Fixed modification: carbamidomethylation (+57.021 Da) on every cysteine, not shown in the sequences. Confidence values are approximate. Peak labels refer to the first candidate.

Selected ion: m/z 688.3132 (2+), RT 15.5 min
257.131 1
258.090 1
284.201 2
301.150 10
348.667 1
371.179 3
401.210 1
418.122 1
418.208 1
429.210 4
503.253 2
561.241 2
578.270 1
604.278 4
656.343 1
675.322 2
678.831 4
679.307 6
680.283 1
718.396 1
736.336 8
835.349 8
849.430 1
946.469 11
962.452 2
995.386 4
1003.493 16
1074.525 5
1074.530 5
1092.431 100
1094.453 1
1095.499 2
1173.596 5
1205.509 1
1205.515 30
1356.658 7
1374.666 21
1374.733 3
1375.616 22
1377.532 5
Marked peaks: 418.208 y3, 604.278 y4, 675.322 y5, 835.349 y6, 995.386 y7, 1092.431 y8, 1205.515 y9, 284.201 b3, 679.307 precursor-18(2+), 1375.616 precursor, 258.090 internal PC, 418.122 internal PCC
Ranked matches:
1. AVLPCCAWQDR, 0.99
Calculated monoisotopic mass: 1374.6173 Da
Error: -3.9 ppm
Bonds covered: 7 of 10
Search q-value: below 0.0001
Protein's organism: Akkermansia muciniphila
Precursor neutral mass: 1374.612 Da
Residues whose order the peaks leave open: A1-V2, Q9-R11

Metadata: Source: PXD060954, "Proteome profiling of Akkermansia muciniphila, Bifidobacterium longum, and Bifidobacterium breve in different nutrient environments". The sample was prepared from Akkermansia muciniphila ATCC BAA-835. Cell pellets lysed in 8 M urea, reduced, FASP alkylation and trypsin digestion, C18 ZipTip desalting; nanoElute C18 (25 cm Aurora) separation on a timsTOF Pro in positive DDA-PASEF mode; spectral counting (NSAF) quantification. Sample details: strain: ATCC BAA-835; treatment: monoculture; medium: BHI base medium; material: cell pellet; time: 24 h. Protease: trypsin. Acquired on timsTOF Pro.